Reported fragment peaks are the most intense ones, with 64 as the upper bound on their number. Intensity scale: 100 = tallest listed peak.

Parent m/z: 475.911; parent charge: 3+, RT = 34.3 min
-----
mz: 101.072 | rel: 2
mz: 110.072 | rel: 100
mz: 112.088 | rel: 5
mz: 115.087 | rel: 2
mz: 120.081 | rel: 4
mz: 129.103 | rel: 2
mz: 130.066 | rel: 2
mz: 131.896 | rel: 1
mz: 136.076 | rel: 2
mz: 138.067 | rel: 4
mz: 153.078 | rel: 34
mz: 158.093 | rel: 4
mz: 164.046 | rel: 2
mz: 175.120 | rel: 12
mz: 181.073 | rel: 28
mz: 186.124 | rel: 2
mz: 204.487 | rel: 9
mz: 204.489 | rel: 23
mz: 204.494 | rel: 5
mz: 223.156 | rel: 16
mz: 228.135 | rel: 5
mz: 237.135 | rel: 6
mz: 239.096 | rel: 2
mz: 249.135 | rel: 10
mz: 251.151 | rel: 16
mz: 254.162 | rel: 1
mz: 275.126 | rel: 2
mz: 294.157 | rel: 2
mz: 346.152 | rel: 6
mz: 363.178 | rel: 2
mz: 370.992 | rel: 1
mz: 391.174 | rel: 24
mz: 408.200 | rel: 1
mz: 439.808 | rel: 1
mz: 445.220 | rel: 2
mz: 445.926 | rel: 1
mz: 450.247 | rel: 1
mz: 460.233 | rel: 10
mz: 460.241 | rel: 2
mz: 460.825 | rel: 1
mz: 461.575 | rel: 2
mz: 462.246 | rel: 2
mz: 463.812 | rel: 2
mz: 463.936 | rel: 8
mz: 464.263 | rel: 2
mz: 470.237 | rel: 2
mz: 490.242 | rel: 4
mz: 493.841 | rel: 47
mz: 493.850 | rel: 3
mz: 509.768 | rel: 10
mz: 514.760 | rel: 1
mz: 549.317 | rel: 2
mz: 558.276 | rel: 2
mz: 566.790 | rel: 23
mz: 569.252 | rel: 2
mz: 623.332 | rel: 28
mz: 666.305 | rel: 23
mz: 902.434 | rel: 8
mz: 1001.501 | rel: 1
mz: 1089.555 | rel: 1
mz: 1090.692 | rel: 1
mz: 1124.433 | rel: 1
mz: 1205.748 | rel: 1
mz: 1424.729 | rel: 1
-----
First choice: (+43.01)-HLNVPRPYAC(+57.02)R, probability 0.99
Modified residues: carbamylation on the N-terminus and carbamidomethylation on C10
Formula: C61H96N22O16S
Intensity explained: 62%
Source protein: Zinc finger protein 644 (ZNF644, Q9H582)
Organism: Homo sapiens
Neutral mass: 1424.711 Da
Order not fixed by the main ion series: P5-R6, Y8-C10
Matched peaks: H immonium (110.072) | R-NH3 immonium (112.088) | Y immonium (136.076) | a1 (153.078) | y1-NH3 (158.093) | y1 (175.120) | b1 (181.073) | int(LN) (228.135) | int(PR) (254.162) | b2 (294.157) | b3-NH3 (391.174) | b3 (408.200) | y7(2+) (460.233) | precursor-NH3(3+) (470.237) | b4-NH3 (490.242) | y8(2+) (509.768) | y9-NH3(2+) (558.276) | y9(2+) (566.790) | y4 (569.252) | y10(2+) (623.332) | y5 (666.305) | y7-NH3 (902.434) | y8-NH3 (1001.501)

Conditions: Sample from Homo sapiens. Recorded for this sample: strain: U2OS; material: cells; method: Q Exactive HF; fraction: F4. The digesting enzyme was trypsin. The method of fragmentation was HCD.